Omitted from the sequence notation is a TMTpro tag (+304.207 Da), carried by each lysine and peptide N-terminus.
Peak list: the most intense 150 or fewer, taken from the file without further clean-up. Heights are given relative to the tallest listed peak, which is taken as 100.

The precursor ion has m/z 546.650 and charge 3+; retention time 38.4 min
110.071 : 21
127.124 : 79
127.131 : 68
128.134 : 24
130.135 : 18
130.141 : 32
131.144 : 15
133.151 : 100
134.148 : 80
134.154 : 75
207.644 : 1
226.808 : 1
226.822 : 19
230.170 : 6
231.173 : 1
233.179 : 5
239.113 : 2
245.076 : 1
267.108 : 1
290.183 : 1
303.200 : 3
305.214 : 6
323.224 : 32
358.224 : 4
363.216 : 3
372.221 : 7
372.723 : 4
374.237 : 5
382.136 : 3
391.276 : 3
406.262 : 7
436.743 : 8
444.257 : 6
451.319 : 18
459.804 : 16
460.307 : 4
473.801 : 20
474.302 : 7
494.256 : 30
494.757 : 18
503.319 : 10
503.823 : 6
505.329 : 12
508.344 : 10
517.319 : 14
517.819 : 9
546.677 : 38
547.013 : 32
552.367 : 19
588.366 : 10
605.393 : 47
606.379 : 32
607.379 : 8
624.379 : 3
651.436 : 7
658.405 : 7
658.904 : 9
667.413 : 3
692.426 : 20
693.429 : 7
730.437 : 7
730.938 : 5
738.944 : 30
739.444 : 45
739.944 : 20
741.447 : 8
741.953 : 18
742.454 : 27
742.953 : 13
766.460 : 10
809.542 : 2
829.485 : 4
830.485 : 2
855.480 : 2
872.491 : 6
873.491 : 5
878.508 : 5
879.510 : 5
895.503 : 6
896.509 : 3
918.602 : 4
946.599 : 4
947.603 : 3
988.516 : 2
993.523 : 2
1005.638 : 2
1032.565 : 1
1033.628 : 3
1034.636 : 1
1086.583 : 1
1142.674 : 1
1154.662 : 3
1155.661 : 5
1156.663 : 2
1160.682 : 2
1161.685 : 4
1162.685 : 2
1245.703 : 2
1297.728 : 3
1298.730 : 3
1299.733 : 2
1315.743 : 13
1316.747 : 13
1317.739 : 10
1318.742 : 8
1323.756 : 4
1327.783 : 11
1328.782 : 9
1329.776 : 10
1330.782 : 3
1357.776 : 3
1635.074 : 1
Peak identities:
imm H: 110.071
reporter ion: 127.124
reporter ion: 127.131
reporter ion: 128.134
reporter ion: 130.135
reporter ion: 130.141
reporter ion: 131.144
reporter ion: 133.151
reporter ion: 134.148
reporter ion: 134.154
cleaved tag: 305.214
b4-H2O++: 363.216
b4++: 372.221
b4++ isotope: 372.723
internal HED: 382.136
b1: 406.262
b5++: 436.743
y1: 451.319
b6++: 494.256
b6++ isotope: 494.757
b2: 505.329
y2: 552.367
b3-H2O: 588.366
b3: 606.379
b3 isotope: 607.379
y3: 651.436
y4: 766.460
y5: 895.503
y5 isotope: 896.509
y6: 1032.565
b7: 1086.583
Best hit: TVTHEDVTK
P(correct): 0.99
Other possibilities: none
Modified residues: only the fixed ones
Cleavages seen: 8 of 8
Species: Bdellovibrio bacteriovorus

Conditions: The specimen is from Bdellovibrio bacteriovorus HD100. Experimental condition: strain: HD100 and K-12 MG1655; material: cell pellet; genotype: wild type; medium: Ca/HEPES buffer. Protein digestion was performed with trypsin. Run on Orbitrap Fusion Lumos.